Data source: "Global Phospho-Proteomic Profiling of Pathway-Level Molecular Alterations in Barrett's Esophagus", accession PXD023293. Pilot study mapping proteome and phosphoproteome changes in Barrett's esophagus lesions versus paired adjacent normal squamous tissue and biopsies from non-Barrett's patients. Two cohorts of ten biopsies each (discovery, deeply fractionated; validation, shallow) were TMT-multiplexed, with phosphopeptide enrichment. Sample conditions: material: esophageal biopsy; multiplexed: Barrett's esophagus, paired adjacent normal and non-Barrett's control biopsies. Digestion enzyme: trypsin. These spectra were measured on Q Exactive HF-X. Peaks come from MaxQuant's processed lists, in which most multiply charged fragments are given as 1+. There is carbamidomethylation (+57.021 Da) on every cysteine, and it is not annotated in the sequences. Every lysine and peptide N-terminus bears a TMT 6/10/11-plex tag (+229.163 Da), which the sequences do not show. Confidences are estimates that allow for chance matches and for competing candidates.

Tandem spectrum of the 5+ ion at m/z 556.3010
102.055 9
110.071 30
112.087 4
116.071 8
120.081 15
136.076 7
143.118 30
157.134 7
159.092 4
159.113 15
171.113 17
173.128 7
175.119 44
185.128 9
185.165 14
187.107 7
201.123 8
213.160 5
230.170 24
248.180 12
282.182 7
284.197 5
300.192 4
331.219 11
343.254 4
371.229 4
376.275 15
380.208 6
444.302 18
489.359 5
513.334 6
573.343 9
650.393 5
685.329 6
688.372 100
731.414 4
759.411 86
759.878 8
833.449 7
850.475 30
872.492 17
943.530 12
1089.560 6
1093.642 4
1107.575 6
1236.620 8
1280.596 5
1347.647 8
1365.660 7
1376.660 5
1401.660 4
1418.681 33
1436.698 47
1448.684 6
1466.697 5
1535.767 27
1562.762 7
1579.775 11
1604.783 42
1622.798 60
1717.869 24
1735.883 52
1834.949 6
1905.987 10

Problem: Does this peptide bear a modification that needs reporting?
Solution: No, none.

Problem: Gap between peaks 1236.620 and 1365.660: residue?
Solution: Taking the difference yields 129.040, in agreement with glutamate (E), residue mass 129.043.

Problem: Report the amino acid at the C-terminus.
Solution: R = arginine.

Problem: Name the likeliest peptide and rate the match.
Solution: TIEDAIAVLSVAEEAADRHPERR (near certain, 99%)

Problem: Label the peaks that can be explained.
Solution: 102.055 (E immonium); 110.071 (H immonium); 112.087 (R-NH3 immonium); 143.118 (internal-AV-CO); 157.134 (internal-AI-CO); 159.113 (internal-SV-CO); 171.113 (internal-AV); 173.128 (internal-LS-CO); 175.119 (y1+); 185.128 (internal-AI); 185.165 (internal-VL-CO); 187.107 (internal-SV); 201.123 (internal-LS); 213.160 (internal-VL); 230.170 (tag ion); 282.182 (internal-VLS-H2O); 284.197 (internal-IAV); 300.192 (internal-VLS); 331.219 (b1+); 371.229 (internal-AVLS); 444.302 (b2+); 573.343 (b3+); 688.372 (b4+); 731.414 (a5+); 759.411 (b5+); 759.878 (y13-NH3++); 833.449 (y6-NH3+); 850.475 (y6+); 872.492 (b6+); 943.530 (b7+); 1089.560 (y9-H2O+); 1107.575 (y9+); 1236.620 (y10+); 1347.647 (y11-H2O+); 1365.660 (y11+); 1418.681 (y12-H2O+); 1436.698 (y12+); 1535.767 (y13+); 1604.783 (y14-H2O+); 1622.798 (y14+); 1717.869 (y15-H2O+); 1735.883 (y15+); 1834.949 (y16+); 1905.987 (y17+)

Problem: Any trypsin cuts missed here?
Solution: Count: 2. Location: after R18 and R22.

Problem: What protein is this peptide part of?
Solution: Coiled-coil domain-containing protein 124 (CCDC124, Q96CT7), residues 146 to 168.

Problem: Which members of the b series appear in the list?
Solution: b1, b2, b3, b4, b5, b6 and b7.

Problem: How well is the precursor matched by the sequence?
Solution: A theoretical m/z of 556.3007 puts the error at +0.6 ppm.